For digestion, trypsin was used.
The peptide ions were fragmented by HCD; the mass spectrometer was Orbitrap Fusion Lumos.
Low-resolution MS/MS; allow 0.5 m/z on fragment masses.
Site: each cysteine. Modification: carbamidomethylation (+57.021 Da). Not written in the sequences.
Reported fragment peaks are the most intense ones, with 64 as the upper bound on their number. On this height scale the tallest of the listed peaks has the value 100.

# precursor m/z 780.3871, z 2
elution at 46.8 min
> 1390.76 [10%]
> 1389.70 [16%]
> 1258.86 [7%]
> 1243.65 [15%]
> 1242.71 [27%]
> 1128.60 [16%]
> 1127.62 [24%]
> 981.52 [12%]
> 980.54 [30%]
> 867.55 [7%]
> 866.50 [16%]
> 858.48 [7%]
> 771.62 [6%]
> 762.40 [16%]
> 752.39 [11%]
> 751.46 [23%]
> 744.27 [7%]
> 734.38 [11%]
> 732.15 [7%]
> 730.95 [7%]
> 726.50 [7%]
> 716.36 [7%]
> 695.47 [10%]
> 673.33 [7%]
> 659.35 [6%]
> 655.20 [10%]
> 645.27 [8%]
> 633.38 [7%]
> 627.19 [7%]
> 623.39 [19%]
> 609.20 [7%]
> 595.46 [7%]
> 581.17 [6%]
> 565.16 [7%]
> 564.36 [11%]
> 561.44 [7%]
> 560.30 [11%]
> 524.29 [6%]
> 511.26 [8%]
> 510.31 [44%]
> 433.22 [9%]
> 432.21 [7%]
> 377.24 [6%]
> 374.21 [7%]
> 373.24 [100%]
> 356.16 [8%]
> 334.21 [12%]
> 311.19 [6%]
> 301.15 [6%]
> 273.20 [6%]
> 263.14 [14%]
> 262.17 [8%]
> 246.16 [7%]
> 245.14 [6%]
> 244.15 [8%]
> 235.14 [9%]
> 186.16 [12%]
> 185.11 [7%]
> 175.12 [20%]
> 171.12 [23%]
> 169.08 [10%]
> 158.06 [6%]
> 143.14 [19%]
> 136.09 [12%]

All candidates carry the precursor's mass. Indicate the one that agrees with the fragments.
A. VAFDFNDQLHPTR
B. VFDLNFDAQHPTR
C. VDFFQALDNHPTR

It is A, VAFDFNDQLHPTR.

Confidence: 99%
Peak annotations: a2 (143.14); y1-NH3 (158.06); b2 (171.12); y1 (175.12); b3-NH3 (301.15); y3-NH3 (356.16); y3 (373.24); y3 M+1 (374.21); b4 (433.22); y4 (510.31); y4 M+1 (511.26); y9++ (564.36); y5 (623.39); y11++ (695.47); y12++ (730.95); y6-NH3 (734.38); y6 (751.46); y6 M+1 (752.39); precursor-H2O++ (771.62); y7 (866.50); y7 M+1 (867.55); y8 (980.54); y8 M+1 (981.52); y9 (1127.62); y9 M+1 (1128.60); y10 (1242.71); y10 M+1 (1243.65); y11 (1389.70); y11 M+1 (1390.76)